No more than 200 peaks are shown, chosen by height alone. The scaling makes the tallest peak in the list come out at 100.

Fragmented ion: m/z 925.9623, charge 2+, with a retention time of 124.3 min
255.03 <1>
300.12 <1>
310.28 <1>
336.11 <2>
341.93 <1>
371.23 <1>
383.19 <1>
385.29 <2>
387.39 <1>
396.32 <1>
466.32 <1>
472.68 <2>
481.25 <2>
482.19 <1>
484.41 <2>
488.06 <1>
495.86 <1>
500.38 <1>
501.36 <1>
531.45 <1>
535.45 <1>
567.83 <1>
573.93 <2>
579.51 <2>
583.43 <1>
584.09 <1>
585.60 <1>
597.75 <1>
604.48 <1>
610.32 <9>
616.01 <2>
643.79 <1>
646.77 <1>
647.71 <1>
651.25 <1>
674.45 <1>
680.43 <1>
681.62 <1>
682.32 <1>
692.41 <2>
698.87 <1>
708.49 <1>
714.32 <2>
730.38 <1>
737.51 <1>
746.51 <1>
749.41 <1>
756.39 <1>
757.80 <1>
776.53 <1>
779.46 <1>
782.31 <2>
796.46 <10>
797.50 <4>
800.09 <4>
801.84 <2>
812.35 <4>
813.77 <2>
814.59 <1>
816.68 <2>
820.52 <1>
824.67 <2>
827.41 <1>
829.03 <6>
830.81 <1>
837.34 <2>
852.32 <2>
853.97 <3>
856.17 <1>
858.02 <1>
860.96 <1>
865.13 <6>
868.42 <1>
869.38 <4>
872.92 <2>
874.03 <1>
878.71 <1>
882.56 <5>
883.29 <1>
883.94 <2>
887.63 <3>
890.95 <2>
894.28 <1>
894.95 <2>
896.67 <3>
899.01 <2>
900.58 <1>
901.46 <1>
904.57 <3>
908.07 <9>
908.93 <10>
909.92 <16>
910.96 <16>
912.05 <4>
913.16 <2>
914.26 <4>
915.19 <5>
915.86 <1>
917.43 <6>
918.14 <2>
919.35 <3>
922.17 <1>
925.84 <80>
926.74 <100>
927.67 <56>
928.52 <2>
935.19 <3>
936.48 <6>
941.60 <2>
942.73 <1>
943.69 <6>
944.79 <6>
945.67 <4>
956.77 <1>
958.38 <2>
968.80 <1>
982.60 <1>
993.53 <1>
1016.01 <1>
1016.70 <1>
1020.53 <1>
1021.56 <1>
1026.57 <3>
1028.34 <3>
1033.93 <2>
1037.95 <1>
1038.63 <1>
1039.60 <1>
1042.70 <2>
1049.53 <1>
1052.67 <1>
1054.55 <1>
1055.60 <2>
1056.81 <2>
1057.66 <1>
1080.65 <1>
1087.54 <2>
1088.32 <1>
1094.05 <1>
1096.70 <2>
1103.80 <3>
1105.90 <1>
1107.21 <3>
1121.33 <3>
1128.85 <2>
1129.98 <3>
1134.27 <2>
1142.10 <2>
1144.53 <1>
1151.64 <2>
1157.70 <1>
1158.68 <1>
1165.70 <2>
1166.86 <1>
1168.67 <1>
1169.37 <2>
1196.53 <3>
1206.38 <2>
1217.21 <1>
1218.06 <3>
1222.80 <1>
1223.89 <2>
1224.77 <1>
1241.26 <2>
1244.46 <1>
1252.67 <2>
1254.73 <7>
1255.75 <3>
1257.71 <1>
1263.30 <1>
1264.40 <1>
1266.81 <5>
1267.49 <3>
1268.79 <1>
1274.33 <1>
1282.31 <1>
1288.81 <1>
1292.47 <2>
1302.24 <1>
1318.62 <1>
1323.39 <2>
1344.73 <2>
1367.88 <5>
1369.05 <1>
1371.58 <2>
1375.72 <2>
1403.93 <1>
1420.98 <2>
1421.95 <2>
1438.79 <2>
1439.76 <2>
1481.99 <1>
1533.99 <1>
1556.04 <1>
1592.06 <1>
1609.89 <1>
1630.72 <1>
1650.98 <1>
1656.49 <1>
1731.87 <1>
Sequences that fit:
* IDIAALTDELWEYGNK (confident)
Mods: none
Calculated monoisotopic mass: 1849.9098 Da
Matched intensity: 10%
Backbone bonds with an ion: 8 of 15
Precursor neutral mass: 1849.910 Da
Order not fixed by the main ion series: I1-A4, T7-D8, E9-L10, G14-K16
Ion assignments: [(385.29, "a4"), (466.32, "b5-H2O"), (481.25, "y4"), (484.41, "b5"), (579.51, "b6-H2O"), (610.32, "y5"), (680.43, "b7-H2O"), (681.62, "b7-H2O isotope"), (779.46, "y6-NH3"), (796.46, "y6"), (797.50, "y6 isotope"), (813.77, "b8"), (814.59, "b8 isotope"), (917.43, "parent-H2O^2"), (1038.63, "y8"), (1055.60, "b10"), (1254.73, "y10"), (1255.75, "y10 isotope"), (1367.88, "y11"), (1369.05, "y11 isotope"), (1438.79, "y12"), (1439.76, "y12 isotope"), (1533.99, "b13")]

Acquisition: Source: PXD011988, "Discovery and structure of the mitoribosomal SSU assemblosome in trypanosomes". Organism: Trypanosoma brucei brucei TREU927. Recorded for this sample: strain: TREU927; material: affinity-purified mitoribosomal small subunit assembly intermediate. Digest: trypsin. Data were collected on LTQ Orbitrap Elite. The fragment scans are low resolution (about ±0.5 m/z).